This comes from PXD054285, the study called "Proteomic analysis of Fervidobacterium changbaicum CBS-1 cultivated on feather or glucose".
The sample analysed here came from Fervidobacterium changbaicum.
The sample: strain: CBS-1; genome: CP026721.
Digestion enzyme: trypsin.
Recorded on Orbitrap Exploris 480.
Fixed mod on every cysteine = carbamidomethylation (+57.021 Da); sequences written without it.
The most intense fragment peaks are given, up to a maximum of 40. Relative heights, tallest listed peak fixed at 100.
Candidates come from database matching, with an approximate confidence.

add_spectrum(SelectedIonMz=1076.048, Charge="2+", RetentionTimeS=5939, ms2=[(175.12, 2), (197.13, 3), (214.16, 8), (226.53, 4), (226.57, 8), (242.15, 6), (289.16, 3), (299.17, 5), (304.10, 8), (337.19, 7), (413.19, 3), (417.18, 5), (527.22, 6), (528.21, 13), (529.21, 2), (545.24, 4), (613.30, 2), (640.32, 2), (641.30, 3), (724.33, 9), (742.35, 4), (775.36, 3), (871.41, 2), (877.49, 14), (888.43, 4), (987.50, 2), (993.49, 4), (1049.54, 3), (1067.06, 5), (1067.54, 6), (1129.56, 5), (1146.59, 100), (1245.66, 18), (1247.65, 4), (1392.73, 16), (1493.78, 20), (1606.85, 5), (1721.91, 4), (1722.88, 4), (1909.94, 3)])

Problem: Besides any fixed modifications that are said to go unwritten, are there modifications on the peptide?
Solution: No modification to report.

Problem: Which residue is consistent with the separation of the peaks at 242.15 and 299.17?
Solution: Here the gap is 57.02, a match for glycine (G) with its residue mass of 57.02.

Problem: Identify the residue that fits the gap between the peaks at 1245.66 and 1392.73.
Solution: The spacing comes out at 147.07. That corresponds to phenylalanine (F), residue mass 147.07.

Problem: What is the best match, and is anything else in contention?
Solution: QLGMDITFVPGDFNTLINR
ID confidence: confident, 99%

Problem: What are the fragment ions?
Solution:
y1: 175.12
y2: 289.16
y7: 877.49
y9: 1049.54
y10: 1146.59
y11: 1245.66
y12: 1392.73
y13: 1493.78
y14: 1606.85
y17: 1909.94
b2: 242.15
b3: 299.17
b5: 545.24
y10-NH3: 1129.56
b4-NH3: 413.19
b5-NH3: 528.21
b6-NH3: 641.30
b7-NH3: 742.35
b8-H2O: 888.43
b9-H2O: 987.50
a2: 214.16
precursor-NH3^2: 1067.54
internal-VP: 197.13
internal-GMD: 304.10
internal-LGMD: 417.18

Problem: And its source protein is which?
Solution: Peptide ABC transporter substrate-binding protein (CBS1_06675, A0ABX5QSF3), residues 433 to 451.